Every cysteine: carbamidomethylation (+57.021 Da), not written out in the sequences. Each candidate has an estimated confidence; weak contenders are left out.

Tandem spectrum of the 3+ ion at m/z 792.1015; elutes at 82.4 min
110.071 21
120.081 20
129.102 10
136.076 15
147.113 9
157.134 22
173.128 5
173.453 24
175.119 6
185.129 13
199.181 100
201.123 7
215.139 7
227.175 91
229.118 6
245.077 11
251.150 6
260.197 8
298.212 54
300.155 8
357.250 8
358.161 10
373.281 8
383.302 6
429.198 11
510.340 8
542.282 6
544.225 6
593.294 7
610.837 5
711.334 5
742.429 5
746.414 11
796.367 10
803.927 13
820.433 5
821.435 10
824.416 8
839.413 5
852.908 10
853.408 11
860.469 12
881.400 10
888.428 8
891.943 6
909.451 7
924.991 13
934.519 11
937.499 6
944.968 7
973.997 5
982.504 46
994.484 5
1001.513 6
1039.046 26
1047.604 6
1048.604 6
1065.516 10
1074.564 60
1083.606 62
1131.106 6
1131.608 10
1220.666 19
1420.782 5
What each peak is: 110.07 = immonium H; 129.10 = y1-18; 147.11 = y1; 157.13 = internal-LA-28; 173.13 = internal-SL-28; 185.13 = internal-LA; 199.18 = a2; 201.12 = internal-SL; 215.14 = internal-LT; 227.18 = b2; 229.12 = internal-ID; 245.08 = internal-DE; 251.15 = internal-LH; 260.20 = y2; 298.21 = b3; 300.16 = internal-AID; 358.16 = internal-IDE; 373.28 = y3; 429.20 = internal-AIDE; 510.34 = y4; 610.84 = y10^2; 711.33 = internal-PMLTMH; 742.43 = y6; 746.41 = y13^2; 803.93 = y14^2; 860.47 = y15^2; 924.99 = y16^2; 974.00 = y17-17^2; 982.50 = y17^2; 1001.51 = b18^2; 1039.05 = y18^2; 1074.56 = y19^2; 1083.61 = y9; 1131.11 = y20^2; 1131.61 = y20^2 M+1; 1220.67 = y10; 1420.78 = y12
Assignment: ILAIDELDASLHPMLTMHLIK [firm]
Monoisotopic mass: 2373.2800 Da | Backbone bonds with an ion: 16 of 20 | Protein match: ATPase AAA-type core domain-containing protein (SMUL_0965, A0AA86AMC2) | Measured neutral mass: 2373.283 Da

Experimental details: The study covers Sulfurospirillum multivorans and Sulfurospirillum cavolei NBRC 109482. Experimental condition: material: cells; extract: crude extract, short SDS gel cleanup. The peptides come from proteins digested with trypsin. Which instrument and fragmentation? Orbitrap Fusion and HCD.